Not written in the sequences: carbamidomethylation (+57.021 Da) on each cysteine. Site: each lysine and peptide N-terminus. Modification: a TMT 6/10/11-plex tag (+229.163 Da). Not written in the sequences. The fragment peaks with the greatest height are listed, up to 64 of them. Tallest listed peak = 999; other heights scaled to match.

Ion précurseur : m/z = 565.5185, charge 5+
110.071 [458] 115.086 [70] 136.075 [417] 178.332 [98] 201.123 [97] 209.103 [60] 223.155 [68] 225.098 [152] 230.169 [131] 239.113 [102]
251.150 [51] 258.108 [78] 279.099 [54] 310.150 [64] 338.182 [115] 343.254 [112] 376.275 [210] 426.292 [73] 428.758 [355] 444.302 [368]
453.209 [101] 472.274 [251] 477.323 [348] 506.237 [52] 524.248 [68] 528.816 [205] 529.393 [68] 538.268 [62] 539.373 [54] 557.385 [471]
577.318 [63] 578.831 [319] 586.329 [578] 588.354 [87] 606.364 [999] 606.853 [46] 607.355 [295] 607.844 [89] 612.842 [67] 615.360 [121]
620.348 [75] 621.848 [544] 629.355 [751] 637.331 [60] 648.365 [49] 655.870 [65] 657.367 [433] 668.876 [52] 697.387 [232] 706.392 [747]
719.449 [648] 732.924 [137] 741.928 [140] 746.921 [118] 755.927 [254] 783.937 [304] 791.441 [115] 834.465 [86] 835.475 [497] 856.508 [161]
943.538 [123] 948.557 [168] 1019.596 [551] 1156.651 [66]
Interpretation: LTLYDIAHTPGVAADLSHIETK
Probability correct: 99%
Mods: only the fixed ones; Chemical formula: C122[13C]8H209N29[15N]2O38; Cleavages seen: 19 of 21; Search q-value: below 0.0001; Source protein: Malate dehydrogenase, mitochondrial (MDH2, P40926); Residues: 53-74; Taxon: Homo sapiens; Measured neutral mass: 2822.556 Da; Residues the ladder does not order: Y4-D5, P10-G11
Peak identities:
376.275: y1
477.323: y2
606.364: y3
719.449: y4
856.508: y5
428.758: y5^2
943.538: y6
472.274: y6^2
528.816: y7^2
586.329: y8^2
621.848: y9^2
657.367: y10^2
783.937: y13^2
834.465: y14^2
343.254: b1
444.302: b2
557.385: b3
835.475: b5
948.557: b6
1019.596: b7
1156.651: b8
578.831: b8^2
629.355: b9^2
706.392: b11^2
755.927: b12^2
791.441: b13^2
588.354: y3-H2O
577.318: y8-H2O^2
612.842: y9-H2O^2
648.365: y10-H2O^2
426.292: b2-H2O
539.373: b3-H2O
620.348: b9-H2O^2
668.876: b10-H2O^2
697.387: b11-H2O^2
746.921: b12-H2O^2
529.393: a3
201.123: LS internal
209.103: AH internal
223.155: HI-CO internal
225.098: SH internal
239.113: HT internal
251.150: HI internal
258.108: AAD internal
279.099: YD internal
310.150: AHT internal
338.182: LSH internal
453.209: DLSH internal
110.071: H immonium
136.075: Y immonium
230.169: whole tag

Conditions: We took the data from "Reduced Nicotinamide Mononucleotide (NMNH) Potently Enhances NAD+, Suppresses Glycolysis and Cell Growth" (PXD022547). organism=Homo sapiens. Proteins extracted in 8 M urea, reduced, alkylated, trypsin digested 14 h, TMT sixplex labelled, pooled, desalted, HPLC fractionated; nano-LC-MS/MS on Orbitrap Fusion Lumos in data-dependent acquisition. Recorded for this sample: material: cultured cells. Digestion: trypsin. Note that the data were acquired on Orbitrap Fusion Lumos with HCD fragmentation.